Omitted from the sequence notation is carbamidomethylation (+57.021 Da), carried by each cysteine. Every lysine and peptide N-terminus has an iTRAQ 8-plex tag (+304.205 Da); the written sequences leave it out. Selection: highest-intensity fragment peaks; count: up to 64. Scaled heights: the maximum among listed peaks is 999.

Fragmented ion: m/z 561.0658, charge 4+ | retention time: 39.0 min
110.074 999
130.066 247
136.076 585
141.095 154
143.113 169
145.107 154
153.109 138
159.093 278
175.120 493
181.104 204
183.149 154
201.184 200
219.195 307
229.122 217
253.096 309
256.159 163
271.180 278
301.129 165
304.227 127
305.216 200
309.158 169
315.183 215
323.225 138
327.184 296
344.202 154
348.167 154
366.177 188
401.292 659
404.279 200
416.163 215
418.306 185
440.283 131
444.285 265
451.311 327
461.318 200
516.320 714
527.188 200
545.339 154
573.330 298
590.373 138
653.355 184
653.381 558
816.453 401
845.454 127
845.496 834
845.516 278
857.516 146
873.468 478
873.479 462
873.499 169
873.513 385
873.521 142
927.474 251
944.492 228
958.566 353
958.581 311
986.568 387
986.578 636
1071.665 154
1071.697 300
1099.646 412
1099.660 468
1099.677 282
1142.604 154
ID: REPWLLPTQYHDIIR
Conf.: 0.99
Not ruled out: none
Modifications: only the fixed ones | Molecular formula: C97[13C]7H161N28[15N]O26 | Calculated mass: 2240.2373 Da | Precursor mass error: -1.4 ppm | Matched intensity: 54% | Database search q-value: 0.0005 | Organism: Felis catus
Assigned peaks: 175.120 y1+, 401.292 y3+, 516.320 y4+, 653.381 y5+, 327.184 y5++, 816.453 y6+, 944.492 y7+, 1142.604 y9+, 461.318 b1+, 344.202 b3++, 873.479 b4+, 986.568 b5+, 1099.660 b6+, 271.180 y2-NH3+, 927.474 y7-NH3+, 573.330 b2-NH3+, 845.496 a4+, 958.581 a5+, 1071.665 a6+, 253.096 HD internal, 301.129 YH internal, 366.177 HDI internal, 110.074 imm(H), 136.076 imm(Y), 159.093 imm(W), 305.216 intact tag

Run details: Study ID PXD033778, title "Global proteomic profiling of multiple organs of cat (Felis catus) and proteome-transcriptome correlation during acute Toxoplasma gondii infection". Species of origin: Felis catus. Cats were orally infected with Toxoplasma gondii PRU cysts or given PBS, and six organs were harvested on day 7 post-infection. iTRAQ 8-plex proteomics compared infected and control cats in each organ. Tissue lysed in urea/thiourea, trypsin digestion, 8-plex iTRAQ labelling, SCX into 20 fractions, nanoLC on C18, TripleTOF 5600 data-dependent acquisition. Sample conditions: time: 7 days post-infection. The peptides result from digestion with trypsin. The data come from TripleTOF 5600.